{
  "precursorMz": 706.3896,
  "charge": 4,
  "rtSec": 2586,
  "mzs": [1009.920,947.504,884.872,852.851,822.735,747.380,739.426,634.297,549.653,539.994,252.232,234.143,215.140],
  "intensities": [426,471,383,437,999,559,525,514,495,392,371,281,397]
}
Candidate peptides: {"VTNVKVTLRLDTHPAMVTVLEMGAAR": "low"}
Measured neutral mass: 2821.529 Da
Fragment annotation: 634.297 y6; 739.426 b13^2+; 747.380 y7; 947.504 y9

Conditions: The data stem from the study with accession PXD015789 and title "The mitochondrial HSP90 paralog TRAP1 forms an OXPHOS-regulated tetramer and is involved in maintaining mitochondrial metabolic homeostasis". The sample was prepared from Homo sapiens. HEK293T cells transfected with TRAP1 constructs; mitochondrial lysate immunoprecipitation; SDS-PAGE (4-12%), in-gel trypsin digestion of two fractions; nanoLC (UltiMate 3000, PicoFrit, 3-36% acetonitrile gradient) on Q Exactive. The sample: strain: HEK293T; material: mitochondrial lysate pull-down; treatment: bait: TRAP1 wild type. Proteolysis was carried out with trypsin. The fragmentation method was HCD, and the measurements were made on Q Exactive.